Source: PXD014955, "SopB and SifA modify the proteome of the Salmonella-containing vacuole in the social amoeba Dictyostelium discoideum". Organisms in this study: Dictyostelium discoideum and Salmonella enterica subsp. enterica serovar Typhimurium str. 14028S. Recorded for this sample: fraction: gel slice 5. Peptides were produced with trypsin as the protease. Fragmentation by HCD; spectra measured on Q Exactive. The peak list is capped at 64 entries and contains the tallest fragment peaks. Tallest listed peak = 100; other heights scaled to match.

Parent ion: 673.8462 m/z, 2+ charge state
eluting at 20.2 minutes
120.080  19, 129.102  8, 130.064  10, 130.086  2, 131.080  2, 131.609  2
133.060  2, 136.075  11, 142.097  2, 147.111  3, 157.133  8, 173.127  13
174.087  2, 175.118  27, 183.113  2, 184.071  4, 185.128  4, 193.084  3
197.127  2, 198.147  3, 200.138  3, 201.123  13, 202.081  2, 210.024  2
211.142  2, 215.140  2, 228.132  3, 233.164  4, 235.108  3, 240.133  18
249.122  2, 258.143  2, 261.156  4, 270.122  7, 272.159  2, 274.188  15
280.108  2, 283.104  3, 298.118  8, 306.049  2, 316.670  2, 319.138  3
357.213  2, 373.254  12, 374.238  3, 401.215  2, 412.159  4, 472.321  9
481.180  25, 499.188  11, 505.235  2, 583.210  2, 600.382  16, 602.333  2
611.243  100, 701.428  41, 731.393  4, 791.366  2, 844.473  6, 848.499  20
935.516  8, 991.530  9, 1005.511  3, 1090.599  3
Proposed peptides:
- (pyro)-QWNSFTQVVVR - very strong
Elemental formula: C62H91N17O17
Mass error: -0.0 ppm
Intensity explained: 47%
Bond coverage: 9 of 10
Source protein: Probable serine carboxypeptidase CPVL (cpvl, Q869Q8)
Taxon: Dictyostelium discoideum
Order taken from the database: Q1-W2
Peak labels:
120.080  19 (imm F), 129.102  8 (?), 130.064  10 (?), 130.086  2 (?), 131.080  2 (?), 131.609  2 (?)
133.060  2 (?), 136.075  11 (?), 142.097  2 (?), 147.111  3 (?), 157.133  8 (?), 173.127  13 (?)
174.087  2 (int. NS-CO), 175.118  27 (y1), 183.113  2 (?), 184.071  4 (int. NS-H2O), 185.128  4 (?), 193.084  3 (?)
197.127  2 (?), 198.147  3 (?), 200.138  3 (int. QV-CO), 201.123  13 (?), 202.081  2 (int. NS), 210.024  2 (?)
211.142  2 (?), 215.140  2 (?), 228.132  3 (int. QV), 233.164  4 (?), 235.108  3 (int. SF), 240.133  18 (?)
249.122  2 (int. FT), 258.143  2 (?), 261.156  4 (?), 270.122  7 (a2), 272.159  2 (?), 274.188  15 (y2)
280.108  2 (b2-H2O), 283.104  3 (?), 298.118  8 (b2), 306.049  2 (?), 316.670  2 (?), 319.138  3 (?)
357.213  2 (?), 373.254  12 (y3), 374.238  3 (?), 401.215  2 (?), 412.159  4 (b3), 472.321  9 (y4)
481.180  25 (b4-H2O), 499.188  11 (b4), 505.235  2 (?), 583.210  2 (?), 600.382  16 (y5), 602.333  2 (?)
611.243  100 (?), 701.428  41 (y6), 731.393  4 (?), 791.366  2 (?), 844.473  6 (?), 848.499  20 (y7)
935.516  8 (y8), 991.530  9 (?), 1005.511  3 (?), 1090.599  3 (?)